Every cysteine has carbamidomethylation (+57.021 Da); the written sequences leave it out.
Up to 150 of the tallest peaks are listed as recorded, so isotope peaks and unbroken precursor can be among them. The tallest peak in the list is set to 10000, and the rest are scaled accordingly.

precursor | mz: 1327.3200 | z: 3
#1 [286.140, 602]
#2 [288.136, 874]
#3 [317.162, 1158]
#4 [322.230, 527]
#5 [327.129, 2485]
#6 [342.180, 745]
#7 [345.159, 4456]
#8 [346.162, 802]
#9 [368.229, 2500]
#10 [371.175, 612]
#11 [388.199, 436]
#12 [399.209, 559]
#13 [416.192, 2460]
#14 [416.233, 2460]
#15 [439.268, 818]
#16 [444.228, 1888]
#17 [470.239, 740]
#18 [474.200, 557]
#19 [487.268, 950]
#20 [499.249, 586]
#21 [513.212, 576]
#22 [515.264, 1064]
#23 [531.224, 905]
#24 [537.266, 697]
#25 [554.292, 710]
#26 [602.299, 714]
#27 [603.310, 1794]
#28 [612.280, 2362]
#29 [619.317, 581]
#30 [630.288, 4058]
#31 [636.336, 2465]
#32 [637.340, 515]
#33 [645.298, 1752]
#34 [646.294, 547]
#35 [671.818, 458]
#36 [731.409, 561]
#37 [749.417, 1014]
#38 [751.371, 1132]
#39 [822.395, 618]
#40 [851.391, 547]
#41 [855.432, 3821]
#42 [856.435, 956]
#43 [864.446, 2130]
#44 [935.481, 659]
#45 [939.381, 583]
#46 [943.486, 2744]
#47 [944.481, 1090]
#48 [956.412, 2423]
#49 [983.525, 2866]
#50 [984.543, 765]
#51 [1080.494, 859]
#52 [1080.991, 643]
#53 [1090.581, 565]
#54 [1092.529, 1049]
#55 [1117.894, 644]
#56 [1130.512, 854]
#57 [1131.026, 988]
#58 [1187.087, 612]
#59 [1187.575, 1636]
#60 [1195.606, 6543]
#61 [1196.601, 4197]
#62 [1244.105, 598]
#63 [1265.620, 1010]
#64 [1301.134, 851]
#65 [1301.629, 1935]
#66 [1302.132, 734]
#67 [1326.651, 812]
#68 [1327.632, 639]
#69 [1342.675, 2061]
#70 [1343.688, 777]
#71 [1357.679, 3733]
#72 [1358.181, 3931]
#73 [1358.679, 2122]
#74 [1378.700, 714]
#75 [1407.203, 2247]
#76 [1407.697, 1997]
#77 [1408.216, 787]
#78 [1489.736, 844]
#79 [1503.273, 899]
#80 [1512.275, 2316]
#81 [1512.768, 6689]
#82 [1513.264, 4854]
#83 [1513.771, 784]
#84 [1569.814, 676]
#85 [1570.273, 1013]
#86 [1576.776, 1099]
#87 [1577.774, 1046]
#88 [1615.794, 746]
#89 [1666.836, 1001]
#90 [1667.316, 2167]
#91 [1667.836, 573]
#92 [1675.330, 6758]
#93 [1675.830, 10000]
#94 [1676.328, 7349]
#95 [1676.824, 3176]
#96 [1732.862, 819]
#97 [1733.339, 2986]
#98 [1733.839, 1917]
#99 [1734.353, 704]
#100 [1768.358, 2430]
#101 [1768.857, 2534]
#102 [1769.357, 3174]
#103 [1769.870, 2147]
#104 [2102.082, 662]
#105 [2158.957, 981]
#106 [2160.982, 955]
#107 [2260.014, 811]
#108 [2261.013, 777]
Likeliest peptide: GVGMVADPDNPLVLDILTGSSTSYSFFPDKPITQYPH with an M+1 precursor
Probability: 90%
Modifications: none | Chemical formula: C181H272N42O57S | Calculated mass: 3977.9397 Da | Intensity explained: 75% | Backbone bonds with an ion: 18 of 36 | Protein match: Dolichyl-diphosphooligosaccharide--protein glycosyltransferase 48 kDa subunit (DDOST, P39656) | Position in protein: 199-235 | Taxon: Homo sapiens
Peak annotations: 1675.83 (y30²⁺ 13C); 1676.33 (y30²⁺ 13C2); 1675.33 (y30²⁺); 1512.77 (y27²⁺ 13C); 1195.61 (y10); 1513.26 (y27²⁺ 13C2); 345.16 (b4); 1196.60 (y10 13C); 630.29 (b7); 1358.18 (y24²⁺ 13C); 855.43 (y7); 1357.68 (y24²⁺); 1676.82 (y30²⁺ 13C3); 1769.36 (y32²⁺ 13C2); 983.53 (y8); 1768.86 (y32²⁺ 13C); 327.13 (internal PDN); 636.34 (internal PDNPLV); 416.19 (y3); 416.23 (a5); 1768.36 (y32²⁺); 956.41 (b10); 612.28 (b7-H2O); 1512.28 (y27²⁺); 1407.20 (y25²⁺); 1769.87 (y32²⁺ 13C3); 1358.68 (y24²⁺ 13C2); 1342.68 (y11); 1407.70 (y25²⁺ 13C); 1301.63 (y23²⁺ 13C); 444.23 (b5); 603.31 (internal PITQY); 645.30 (y5); 317.16 (a4); 1576.78 (y13); 515.26 (b6); 1577.77 (y13 13C); 1265.62 (b13); 1666.84 (y30-NH3²⁺); 856.44 (y7 13C); 487.27 (a6); 1503.27 (y27-H2O²⁺); 288.14 (internal VGM); 1130.51 (y20²⁺); 1301.13 (y23²⁺); 1489.74 (y12); 1732.86 (y31²⁺); 346.16 (b4 13C); 1513.77 (y27²⁺ 13C3); 1343.69 (y11 13C); 1302.13 (y23²⁺ 13C2); 602.30 (a7); 1378.70 (b14); 537.27 (internal PDNPL); 371.18 (y6-NH3²⁺); 1187.09 (y21²⁺); 286.14 (internal VAD); 939.38 (b10-NH3); 637.34 (internal PDNPLV 13C)

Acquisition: The biological material was derived from Homo sapiens. Recorded for this sample: material: cultured cells; medium: RPMI 1640 with 10% fetal calf serum. Fragmentation used: HCD.